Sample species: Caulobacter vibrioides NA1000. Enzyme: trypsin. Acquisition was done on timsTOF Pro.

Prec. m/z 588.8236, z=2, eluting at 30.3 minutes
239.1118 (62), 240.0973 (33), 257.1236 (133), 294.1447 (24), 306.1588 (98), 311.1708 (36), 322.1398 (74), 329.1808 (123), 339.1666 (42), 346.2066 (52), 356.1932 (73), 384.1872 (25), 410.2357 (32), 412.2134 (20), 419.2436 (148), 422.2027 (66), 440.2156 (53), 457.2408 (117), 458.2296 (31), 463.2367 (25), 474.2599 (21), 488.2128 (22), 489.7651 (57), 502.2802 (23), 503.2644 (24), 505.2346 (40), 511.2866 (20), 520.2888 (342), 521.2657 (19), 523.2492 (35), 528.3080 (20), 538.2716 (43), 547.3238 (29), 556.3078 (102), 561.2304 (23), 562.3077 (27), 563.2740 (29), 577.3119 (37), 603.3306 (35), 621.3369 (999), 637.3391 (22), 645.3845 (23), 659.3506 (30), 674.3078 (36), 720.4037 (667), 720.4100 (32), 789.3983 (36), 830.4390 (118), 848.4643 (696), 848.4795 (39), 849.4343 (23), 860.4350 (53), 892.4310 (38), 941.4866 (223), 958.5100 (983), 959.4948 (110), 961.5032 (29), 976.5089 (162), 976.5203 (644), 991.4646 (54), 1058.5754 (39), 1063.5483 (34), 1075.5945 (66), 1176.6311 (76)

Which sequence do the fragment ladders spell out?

The precursor's neutral mass is 1175.633 Da, given m/z 588.8236 and charge 2+.

The y-ion series, read from the C-terminus, with a start of 19.018 (water plus a proton):
y2 306.1588: +287.1410 = a gap that may be M + R, or T + W (this step gives no order)
y3 419.2436: +113.0848 = L/I
y4 520.2888: +101.0452 = T
y5 621.3369: +101.0481 = T
y6 720.4100: +99.0731 = V
y7 848.4643: +128.0543 = Q
y8 976.5203: +128.0560 = Q
y9 1075.5945: +99.0742 = V
Between the last y ion and the whole peptide (MH+): 101.05 = T

b ions, from the N-terminus, starting at a proton (1.007):
b 329.1808: +328.1735 = an unassigned stretch
b 457.2408: +128.0600 = Q
b 556.3078: +99.0670 = V

Reading, N- to C-terminus: TVQQVTTL<287.1410> (unresolved stretches are given as masses). L stands for leucine or isoleucine, which have the same mass.

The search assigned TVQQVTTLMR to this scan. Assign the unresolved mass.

287.1410: MR, 287.142 by calculation
Whole peptide: calculated 1175.633 Da, measured 1175.633.

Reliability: 99%
Peaks accounted for:
621.3369,y_5
958.5100,y_8-H2O
848.4643,y_7
976.5203,y_8
520.2888,y_4
419.2436,y_3
257.1236,int QQ
329.1808,b_3
457.2408,b_4
959.4948,y_8-NH3
556.3078,b_5
306.1588,y_2
1176.6311,prec
356.1932,int VQQ
1075.5945,y_9
440.2156,b_4-NH3
1058.5754,y_9-NH3
311.1708,y_5++
603.3306,y_5-H2O
720.4100,y_6
503.2644,y_4-NH3
502.2802,y_4-H2O